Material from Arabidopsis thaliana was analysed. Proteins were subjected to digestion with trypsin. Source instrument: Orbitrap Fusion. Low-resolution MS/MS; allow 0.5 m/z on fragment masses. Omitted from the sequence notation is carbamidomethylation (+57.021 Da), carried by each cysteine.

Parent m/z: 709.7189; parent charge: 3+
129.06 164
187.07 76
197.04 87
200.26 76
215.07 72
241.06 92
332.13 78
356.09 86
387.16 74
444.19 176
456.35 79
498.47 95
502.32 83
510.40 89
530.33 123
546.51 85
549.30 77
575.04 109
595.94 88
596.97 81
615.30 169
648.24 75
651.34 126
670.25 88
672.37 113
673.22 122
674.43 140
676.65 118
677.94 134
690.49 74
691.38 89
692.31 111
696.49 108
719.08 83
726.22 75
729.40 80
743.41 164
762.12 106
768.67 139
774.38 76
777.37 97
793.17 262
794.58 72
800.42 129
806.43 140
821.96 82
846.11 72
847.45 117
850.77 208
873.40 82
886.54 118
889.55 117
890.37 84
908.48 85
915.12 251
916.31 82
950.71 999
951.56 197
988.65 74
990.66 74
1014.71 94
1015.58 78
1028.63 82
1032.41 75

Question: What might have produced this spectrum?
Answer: VKAEDVTNRVENLLEELR (0.99)

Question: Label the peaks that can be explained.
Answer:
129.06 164 n/a
187.07 76 n/a
197.04 87 n/a
200.26 76 a2
215.07 72 n/a
241.06 92 n/a
332.13 78 n/a
356.09 86 n/a
387.16 74 n/a
444.19 176 n/a
456.35 79 n/a
498.47 95 b9-18^2
502.32 83 n/a
510.40 89 n/a
530.33 123 n/a
546.51 85 n/a
549.30 77 n/a
575.04 109 n/a
595.94 88 n/a
596.97 81 n/a
615.30 169 n/a
648.24 75 n/a
651.34 126 n/a
670.25 88 n/a
672.37 113 n/a
673.22 122 n/a
674.43 140 n/a
676.65 118 n/a
677.94 134 n/a
690.49 74 n/a
691.38 89 n/a
692.31 111 n/a
696.49 108 n/a
719.08 83 n/a
726.22 75 n/a
729.40 80 n/a
743.41 164 b7 or y12^2
762.12 106 n/a
768.67 139 n/a
774.38 76 n/a
777.37 97 n/a
793.17 262 y13^2
794.58 72 n/a
800.42 129 n/a
806.43 140 n/a
821.96 82 n/a
846.11 72 n/a
847.45 117 n/a
850.77 208 y14^2
873.40 82 n/a
886.54 118 y7
889.55 117 n/a
890.37 84 n/a
908.48 85 n/a
915.12 251 y15^2
916.31 82 n/a
950.71 999 y16^2
951.56 197 n/a
988.65 74 n/a
990.66 74 n/a
1014.71 94 y17^2
1015.58 78 n/a
1028.63 82 n/a
1032.41 75 n/a

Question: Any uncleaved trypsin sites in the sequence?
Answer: The sequence shows 2: after K2 and R9.